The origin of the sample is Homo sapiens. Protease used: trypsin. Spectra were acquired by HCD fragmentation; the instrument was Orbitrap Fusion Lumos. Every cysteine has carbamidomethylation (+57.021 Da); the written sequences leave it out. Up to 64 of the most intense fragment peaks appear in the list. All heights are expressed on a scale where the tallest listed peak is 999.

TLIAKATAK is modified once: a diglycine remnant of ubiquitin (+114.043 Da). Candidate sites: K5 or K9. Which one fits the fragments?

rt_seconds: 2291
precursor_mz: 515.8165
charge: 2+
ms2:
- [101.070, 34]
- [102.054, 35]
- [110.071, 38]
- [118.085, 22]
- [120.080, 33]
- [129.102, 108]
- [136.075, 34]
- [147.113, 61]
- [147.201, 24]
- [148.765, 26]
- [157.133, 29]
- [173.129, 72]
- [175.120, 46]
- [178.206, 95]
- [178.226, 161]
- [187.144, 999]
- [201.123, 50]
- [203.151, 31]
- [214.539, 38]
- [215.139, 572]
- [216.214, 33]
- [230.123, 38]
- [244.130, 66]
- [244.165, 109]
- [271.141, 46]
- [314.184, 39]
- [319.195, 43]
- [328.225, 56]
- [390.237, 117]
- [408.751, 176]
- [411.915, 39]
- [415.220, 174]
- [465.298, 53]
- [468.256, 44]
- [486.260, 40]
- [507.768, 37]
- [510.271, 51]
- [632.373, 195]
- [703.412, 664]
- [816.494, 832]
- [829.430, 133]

Answer: K5 (TLIAK[GG]ATAK). K5 fits y1 at 147.113, y3 at 319.195 and y4 at 390.237; the alternative, K9, fails to.

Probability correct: 99%
Interpreted peaks: 147.113 = y1 | 319.195 = y3 | 390.237 = y4 | 632.373 = y5 | 703.412 = y6 | 816.494 = y7 | 408.751 = y7++ | 465.298 = y8++ | 215.139 = b2 | 328.225 = b3 | 129.102 = y1-H2O | 201.123 = y2-NH3 | 187.144 = a2 | 244.130 = internal-ATA | 314.184 = internal-AK[GG]